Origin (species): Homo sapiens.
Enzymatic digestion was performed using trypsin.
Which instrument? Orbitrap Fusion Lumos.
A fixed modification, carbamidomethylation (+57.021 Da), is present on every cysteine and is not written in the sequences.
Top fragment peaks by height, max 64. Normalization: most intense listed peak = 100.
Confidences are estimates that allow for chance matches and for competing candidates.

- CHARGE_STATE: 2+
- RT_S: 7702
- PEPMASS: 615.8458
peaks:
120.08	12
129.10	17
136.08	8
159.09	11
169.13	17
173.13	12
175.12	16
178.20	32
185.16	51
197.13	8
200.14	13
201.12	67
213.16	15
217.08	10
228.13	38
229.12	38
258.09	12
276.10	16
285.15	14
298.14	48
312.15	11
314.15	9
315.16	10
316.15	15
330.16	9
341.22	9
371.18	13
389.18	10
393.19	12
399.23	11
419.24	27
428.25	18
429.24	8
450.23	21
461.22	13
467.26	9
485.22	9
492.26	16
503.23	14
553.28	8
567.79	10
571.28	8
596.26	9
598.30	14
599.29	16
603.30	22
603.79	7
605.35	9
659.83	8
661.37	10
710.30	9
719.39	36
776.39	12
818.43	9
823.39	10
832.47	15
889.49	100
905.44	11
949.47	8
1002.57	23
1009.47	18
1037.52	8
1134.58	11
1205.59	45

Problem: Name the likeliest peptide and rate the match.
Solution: DLIGLNLVMSR (confidence 99%)

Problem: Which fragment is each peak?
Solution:
- 175.12: y1
- 393.19: y3
- 492.26: y4
- 605.35: y5
- 719.39: y6
- 832.47: y7
- 889.49: y8
- 1002.57: y9
- 229.12: b2
- 399.23: b4
- 201.12: a2
- 285.15: internal GLN
- 341.22: internal LNL